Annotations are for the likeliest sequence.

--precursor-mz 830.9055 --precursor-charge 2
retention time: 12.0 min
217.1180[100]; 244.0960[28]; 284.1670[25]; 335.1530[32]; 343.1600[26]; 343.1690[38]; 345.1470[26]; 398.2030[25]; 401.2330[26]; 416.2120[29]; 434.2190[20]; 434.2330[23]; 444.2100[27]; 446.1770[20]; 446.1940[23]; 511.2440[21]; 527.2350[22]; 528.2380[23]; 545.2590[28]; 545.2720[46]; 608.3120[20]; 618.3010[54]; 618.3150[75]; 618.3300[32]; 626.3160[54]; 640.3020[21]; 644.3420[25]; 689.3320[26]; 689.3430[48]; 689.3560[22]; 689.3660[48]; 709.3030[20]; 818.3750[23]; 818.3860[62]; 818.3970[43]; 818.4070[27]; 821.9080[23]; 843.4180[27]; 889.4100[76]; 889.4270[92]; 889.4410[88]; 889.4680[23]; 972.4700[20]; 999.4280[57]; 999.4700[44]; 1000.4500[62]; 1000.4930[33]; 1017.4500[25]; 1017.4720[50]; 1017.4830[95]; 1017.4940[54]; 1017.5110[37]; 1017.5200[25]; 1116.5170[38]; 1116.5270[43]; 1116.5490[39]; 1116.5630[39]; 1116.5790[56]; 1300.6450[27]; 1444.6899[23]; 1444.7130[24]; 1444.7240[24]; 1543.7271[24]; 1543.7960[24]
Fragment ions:
y2	217.1180
int. DQ	244.0960
y4-18	343.1600
int. AKES	416.2120
int. TDQV	444.2100
int. TTDQ	446.1940
b5-17	528.2380
b5	545.2590
y6	618.3150
b6-18	626.3160
y7	689.3430
y8	818.3860
prec-18^2	821.9080
b8	843.4180
y9	889.4270
b9	972.4700
y10-18	999.4700
y10-17	1000.4500
y10	1017.4830
y11	1116.5490
b12	1300.6450
b14	1444.6899
y15-18	1543.7271
Ranking:
- VTTDQVQAEAKESGPT (secure)
PTMs: none | Elemental formula: C68H113N19O29 | Calculated monoisotopic mass: 1659.7952 Da | Error: +0.8 ppm | Share of listed intensity explained: 42% | Cleavages seen: 8 of 15 | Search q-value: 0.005 | Stretches of unproven order: V1-Q5, K11-E12, S13-G14, P15-T16

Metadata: The sample analysed here came from Homo sapiens. Sample conditions: run type: fraction series; strain: IHW09093; material: HLA-homozygous B lymphoblastoid cells; medium: RPMI with 15% fetal bovine serum and sodium pyruvate; extract: HLA-DQ-bound peptides (SPVL3 antibody affinity eluate); fraction: RP-HPLC fraction 16. Which protease was used? None; the peptides were measured undigested. Data were collected on TripleTOF 5600.